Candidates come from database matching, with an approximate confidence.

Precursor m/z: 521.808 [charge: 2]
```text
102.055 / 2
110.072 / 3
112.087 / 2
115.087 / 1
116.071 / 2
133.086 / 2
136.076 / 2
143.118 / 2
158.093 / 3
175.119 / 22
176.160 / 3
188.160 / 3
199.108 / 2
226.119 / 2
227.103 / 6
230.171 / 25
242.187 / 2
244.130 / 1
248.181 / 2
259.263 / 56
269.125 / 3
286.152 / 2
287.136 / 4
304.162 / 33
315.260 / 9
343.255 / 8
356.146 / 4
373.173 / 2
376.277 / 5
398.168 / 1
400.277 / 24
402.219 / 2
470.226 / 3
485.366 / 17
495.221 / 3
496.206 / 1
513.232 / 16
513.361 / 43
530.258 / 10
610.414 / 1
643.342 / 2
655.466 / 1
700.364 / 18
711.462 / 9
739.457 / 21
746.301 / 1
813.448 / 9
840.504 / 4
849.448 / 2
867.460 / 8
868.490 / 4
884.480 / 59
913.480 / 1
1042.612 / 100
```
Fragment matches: 175.119 -> y1 +R | 304.162 -> y2 +E | 530.258 -> y4 +PE | 643.342 -> y5 +I | 700.364 -> y6 +G | 343.255 -> b1 +[TMT6plex]-I | 400.277 -> b2 +G | 513.361 -> b3 +I | 610.414 -> b4 +P | 739.457 -> b5 +E | 158.093 -> y1-NH3 | 286.152 -> y2-H2O | 287.136 -> y2-NH3 | 513.232 -> y4-NH3 | 315.260 -> a1 | 485.366 -> a3 | 711.462 -> a5 | 1042.612 -> precursor | 199.108 -> internal PE-CO | 227.103 -> internal PE | 356.146 -> internal PEE | 102.055 -> E immonium | 112.087 -> R-NH3 immonium | 230.171 -> whole tag
Candidate peptides:
1. [TMT6plex]-IGIPEER [99%]
Modified residues: a TMT 6/10/11-plex tag on the N-terminus; Monoisotopic mass: 1041.6021 Da; Bonds covered: 6 of 6; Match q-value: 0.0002; Source protein: Alanine--tRNA ligase (alaS, O34526); Position in protein: 144-150; Organism: Bacillus subtilis; Order taken from the database: none

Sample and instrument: The origin of the sample is Bacillus subtilis PY79. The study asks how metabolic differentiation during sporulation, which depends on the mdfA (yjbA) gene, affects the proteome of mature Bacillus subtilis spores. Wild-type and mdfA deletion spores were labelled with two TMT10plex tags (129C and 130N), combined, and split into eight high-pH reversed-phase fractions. Sample details: strain: PY79; material: mature spores; extract: high pH reversed-phase peptide fraction; fraction: 2. Protein cleavage by trypsin. Run on Orbitrap Fusion.